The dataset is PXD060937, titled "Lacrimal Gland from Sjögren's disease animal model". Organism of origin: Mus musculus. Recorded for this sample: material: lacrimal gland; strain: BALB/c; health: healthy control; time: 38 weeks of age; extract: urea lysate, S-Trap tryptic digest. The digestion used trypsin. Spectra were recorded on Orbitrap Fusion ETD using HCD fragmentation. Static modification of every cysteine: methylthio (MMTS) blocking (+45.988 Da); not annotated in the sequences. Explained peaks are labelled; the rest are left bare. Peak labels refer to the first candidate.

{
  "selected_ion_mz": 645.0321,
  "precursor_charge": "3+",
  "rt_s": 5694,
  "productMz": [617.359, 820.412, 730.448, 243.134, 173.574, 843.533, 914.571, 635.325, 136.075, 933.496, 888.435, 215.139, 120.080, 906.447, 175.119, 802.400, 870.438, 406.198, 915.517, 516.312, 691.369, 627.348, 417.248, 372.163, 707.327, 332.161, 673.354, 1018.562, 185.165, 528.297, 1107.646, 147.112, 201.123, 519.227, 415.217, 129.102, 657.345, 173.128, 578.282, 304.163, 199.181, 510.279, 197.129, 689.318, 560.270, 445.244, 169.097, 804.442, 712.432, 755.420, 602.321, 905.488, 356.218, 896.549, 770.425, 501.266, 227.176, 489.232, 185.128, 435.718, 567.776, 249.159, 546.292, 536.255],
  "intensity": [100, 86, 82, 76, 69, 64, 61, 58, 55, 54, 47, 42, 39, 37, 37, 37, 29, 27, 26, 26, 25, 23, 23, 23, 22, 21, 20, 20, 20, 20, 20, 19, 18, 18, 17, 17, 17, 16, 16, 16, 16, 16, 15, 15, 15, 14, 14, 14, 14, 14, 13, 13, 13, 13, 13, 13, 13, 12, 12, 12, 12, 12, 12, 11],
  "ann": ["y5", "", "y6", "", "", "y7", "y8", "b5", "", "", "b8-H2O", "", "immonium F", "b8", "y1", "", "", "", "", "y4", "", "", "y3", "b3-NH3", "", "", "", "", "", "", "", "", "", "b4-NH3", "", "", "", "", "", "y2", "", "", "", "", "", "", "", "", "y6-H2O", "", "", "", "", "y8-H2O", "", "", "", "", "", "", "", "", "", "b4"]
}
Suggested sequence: QM[Oxidation]IFVPSSIALLTVLER - 99%
Modified residues: oxidation on M2 | Calculated mass: 1932.0754 Da | Error: -0.5 ppm | Matched intensity: 38% | Backbone bonds with an ion: 11 of 16 | From protein: Estradiol 17-beta-dehydrogenase 11 (Hsd17b11, Q9EQ06) | Location: 255-271 | Measured neutral mass: 1932.074 Da | Residues the ladder does not order: Q1-F4, P6-S8